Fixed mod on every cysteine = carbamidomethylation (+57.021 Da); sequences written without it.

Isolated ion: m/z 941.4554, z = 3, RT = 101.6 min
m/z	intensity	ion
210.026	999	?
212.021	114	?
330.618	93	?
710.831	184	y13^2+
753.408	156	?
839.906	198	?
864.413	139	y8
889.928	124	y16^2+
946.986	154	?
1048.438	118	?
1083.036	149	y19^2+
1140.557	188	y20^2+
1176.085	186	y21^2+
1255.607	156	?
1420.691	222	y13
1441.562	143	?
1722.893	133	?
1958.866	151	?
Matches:
1) LAESAADCILTKEPDTDKSDSVGMLR	60%
2) something else	40%

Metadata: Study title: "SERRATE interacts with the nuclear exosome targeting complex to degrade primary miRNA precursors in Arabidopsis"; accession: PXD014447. The sample is from Arabidopsis thaliana. The proteins were cleaved with trypsin. Acquisition instrument: Q Exactive.